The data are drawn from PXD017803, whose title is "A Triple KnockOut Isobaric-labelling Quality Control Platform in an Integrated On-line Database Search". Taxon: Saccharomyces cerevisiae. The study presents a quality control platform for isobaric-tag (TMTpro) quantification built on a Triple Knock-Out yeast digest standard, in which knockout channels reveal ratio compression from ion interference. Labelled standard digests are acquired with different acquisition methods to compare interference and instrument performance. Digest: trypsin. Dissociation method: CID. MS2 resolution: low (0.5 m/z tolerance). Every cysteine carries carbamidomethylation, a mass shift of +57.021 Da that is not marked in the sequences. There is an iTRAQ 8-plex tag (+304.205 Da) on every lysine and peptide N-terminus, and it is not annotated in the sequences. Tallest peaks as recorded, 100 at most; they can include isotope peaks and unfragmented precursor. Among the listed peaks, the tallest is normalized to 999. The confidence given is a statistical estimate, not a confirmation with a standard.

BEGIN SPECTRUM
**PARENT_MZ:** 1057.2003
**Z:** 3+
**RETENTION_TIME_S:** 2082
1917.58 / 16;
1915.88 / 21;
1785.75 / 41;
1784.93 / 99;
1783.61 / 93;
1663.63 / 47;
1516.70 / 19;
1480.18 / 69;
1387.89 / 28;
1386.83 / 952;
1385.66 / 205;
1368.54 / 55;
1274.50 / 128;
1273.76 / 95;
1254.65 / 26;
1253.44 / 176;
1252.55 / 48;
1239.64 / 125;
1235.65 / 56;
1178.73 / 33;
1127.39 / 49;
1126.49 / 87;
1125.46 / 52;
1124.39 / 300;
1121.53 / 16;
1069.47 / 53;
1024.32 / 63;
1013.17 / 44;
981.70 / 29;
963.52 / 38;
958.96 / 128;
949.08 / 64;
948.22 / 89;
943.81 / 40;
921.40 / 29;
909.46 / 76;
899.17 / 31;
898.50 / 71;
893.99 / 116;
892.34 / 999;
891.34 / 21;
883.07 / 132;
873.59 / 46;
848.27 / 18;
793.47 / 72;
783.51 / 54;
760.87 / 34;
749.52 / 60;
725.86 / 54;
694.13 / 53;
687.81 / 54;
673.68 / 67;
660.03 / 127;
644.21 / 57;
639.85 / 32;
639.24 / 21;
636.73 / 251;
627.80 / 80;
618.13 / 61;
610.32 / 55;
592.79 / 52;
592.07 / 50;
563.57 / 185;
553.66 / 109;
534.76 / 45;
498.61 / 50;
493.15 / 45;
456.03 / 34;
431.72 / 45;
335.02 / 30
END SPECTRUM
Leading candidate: STVSNEFGFIPGNYVEPEN[Deamidated]GSTSK, 98%
Modifications: deamidation on N19
Theoretical neutral mass: 3168.5713 Da
Precursor mass error: +2.5 ppm
Matched intensity: 50%
Species: Saccharomyces cerevisiae
Fragment ions: 493.15 [b2+] | 639.24 [y3+] | 783.51 [y5+] | 793.47 [b5+] | 892.34 [y14++] | 898.50 [y6+] | 909.46 [b14++] | 958.96 [b15++] | 1069.47 [b7+] | 1124.39 [y8+ or y18++] | 1126.49 [b8+] | 1127.39 [b8+ M+1] | 1235.65 [y9-H2O+] | 1253.44 [y9+] | 1273.76 [b9+] | 1386.83 [b10+] | 1387.89 [b10+ M+1] | 1783.61 [y14+]